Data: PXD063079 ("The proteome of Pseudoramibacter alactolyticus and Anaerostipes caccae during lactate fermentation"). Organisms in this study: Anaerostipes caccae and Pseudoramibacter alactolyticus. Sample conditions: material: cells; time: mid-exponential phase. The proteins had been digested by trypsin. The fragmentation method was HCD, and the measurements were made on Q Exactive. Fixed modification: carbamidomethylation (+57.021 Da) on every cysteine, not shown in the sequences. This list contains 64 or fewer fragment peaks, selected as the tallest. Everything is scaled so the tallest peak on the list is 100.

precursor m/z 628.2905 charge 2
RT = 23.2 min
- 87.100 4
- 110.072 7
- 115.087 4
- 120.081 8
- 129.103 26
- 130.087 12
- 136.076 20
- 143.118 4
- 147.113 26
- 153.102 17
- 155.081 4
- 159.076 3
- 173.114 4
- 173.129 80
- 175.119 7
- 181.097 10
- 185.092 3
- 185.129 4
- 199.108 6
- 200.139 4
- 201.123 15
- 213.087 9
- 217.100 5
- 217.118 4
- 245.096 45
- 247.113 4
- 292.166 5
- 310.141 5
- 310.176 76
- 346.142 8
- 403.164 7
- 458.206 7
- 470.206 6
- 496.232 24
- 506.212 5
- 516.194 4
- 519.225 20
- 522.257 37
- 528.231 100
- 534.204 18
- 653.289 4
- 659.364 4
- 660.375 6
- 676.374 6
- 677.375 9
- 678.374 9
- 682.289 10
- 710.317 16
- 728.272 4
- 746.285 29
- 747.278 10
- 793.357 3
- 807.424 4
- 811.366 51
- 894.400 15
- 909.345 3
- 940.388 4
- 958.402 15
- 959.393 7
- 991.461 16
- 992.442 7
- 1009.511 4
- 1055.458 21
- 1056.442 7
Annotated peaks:
ion	m/z
y1	147.113
y2	310.176
y4	522.257
y6	710.317
y7	811.366
y8	958.402
y9	1055.458
y9++	528.231
b2	201.123
y1-H2O	129.103
y1-NH3	130.087
y2-H2O	292.166
y7-H2O	793.357
y8-CH4SO	894.400
y8-H2O	940.388
y9-CH4SO	991.461
y9-CH4SO++	496.232
y9-H2O++	519.225
a2	173.129
internal TG	159.076
internal PD-CO	185.092
internal PD	213.087
internal PM[+15.9949]-CO	217.100
internal PM[+15.9949]	245.096
internal PM[+15.9949]T	346.142
internal PM[+15.9949]TG	403.164
internal PM[+15.9949]TGM	534.204
imm Y	136.076
What it could be:
1) SLPM[+15.9949]TGMPDYK (prob. 0.99)
Modifications: oxidation on M4
Calculated monoisotopic mass: 1254.5624 Da
Error: +3.2 ppm
Cleavages seen: 7 of 10
Organism: Anaerostipes caccae
Precursor neutral mass: 1254.566 Da
Residues the ladder does not order: S1-L2, G6-M7, P8-D9